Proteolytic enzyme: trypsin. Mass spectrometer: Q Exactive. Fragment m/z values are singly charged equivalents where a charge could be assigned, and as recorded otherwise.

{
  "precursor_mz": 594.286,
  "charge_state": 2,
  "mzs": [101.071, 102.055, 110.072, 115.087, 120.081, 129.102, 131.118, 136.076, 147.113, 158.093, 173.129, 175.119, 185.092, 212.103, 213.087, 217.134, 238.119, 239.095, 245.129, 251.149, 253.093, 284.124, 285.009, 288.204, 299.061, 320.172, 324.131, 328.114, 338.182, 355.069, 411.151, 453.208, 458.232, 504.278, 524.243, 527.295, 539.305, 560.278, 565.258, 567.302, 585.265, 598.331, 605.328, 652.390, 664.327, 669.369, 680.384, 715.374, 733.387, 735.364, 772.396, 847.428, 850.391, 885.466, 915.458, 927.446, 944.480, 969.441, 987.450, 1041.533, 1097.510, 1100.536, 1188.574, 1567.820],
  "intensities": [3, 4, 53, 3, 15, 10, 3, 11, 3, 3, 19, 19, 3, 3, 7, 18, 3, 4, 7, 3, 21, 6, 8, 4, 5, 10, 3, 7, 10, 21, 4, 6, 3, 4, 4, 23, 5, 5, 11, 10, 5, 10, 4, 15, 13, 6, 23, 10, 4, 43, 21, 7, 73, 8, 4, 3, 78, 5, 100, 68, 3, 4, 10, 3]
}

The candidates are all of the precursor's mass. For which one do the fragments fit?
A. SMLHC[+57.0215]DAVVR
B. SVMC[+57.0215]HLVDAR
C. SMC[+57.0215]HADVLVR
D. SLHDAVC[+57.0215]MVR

D, namely SLHDAVC[+57.0215]MVR. A count of matched b and y ions gives 2 for A, 2 for B, 2 for C and 10 for D.

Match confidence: high
Fragment matches: y1 at 175.119, y4 at 565.258, y5 at 664.327, y6 at 735.364, y7 at 850.391, y8 at 987.450, y9 at 1100.536, b3 at 338.182, b4 at 453.208, b5 at 524.243, y1-NH3 at 158.093, y8-H2O at 969.441, b3-H2O at 320.172, a2 at 173.129, int. LH at 251.149, int. HD at 253.093, int. HDA at 324.131, imm H at 110.072